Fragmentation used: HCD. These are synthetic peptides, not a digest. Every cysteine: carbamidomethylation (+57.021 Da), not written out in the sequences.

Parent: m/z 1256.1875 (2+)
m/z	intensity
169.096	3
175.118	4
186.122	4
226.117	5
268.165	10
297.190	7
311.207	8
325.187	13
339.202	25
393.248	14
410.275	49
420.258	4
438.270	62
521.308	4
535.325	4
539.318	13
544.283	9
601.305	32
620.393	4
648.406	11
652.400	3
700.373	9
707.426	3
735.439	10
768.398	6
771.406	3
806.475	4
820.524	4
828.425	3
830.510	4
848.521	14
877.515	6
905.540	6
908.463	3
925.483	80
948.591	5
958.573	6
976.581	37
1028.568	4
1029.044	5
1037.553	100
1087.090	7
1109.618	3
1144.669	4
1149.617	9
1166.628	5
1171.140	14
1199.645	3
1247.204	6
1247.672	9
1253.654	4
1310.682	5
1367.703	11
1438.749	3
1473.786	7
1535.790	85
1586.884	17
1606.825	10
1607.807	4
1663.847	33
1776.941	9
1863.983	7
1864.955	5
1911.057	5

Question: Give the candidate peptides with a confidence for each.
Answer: LGPAVPLSLGAPAGGSGALPGAVGPGSQR
Chance of being right: 99%

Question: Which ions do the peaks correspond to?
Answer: int(PA) at 169.10, y1 at 175.12, int(GPA) at 226.12, b3 at 268.17, a4 at 311.21, int(GPAV) at 325.19, b4 at 339.20, a5 at 410.28, b5-H2O at 420.26, b5 at 438.27, b6 at 535.33, int(PLSLGA) at 539.32, y5 at 544.28, y6 at 601.31, b7 at 648.41, y7 at 700.37, b8 at 735.44, y18²⁺ at 768.40, y8 at 771.41, a9 at 820.52, y9 at 828.43, b9-H2O at 830.51, b9 at 848.52, b10 at 905.54, y10-NH3 at 908.46, y10 at 925.48, a11 at 948.59, b11-H2O at 958.57, b11 at 976.58, y24-NH3²⁺ at 1029.04, y24²⁺ at 1037.55, y25²⁺ at 1087.09, b13 at 1144.67, y13 at 1166.63, y27²⁺ at 1171.14, y28²⁺ at 1199.65, parent-NH3²⁺ at 1247.67, y14 at 1253.65, y15 at 1310.68, y16 at 1367.70, y17 at 1438.75, b18 at 1473.79, y18 at 1535.79, b19 at 1586.88, y19 at 1606.83, y20 at 1663.85, y21 at 1776.94, y22 at 1863.98, b23 at 1911.06

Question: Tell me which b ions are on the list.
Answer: b3, b4, b5, b6, b7, b8, b9, b10, b11, b13, b18, b19 and b23.

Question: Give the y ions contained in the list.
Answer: y1, y5, y6, y7, y8, y9, y10, y13, y14, y15, y16, y17, y18, y19, y20, y21, y22, y24, y25, y27 and y28.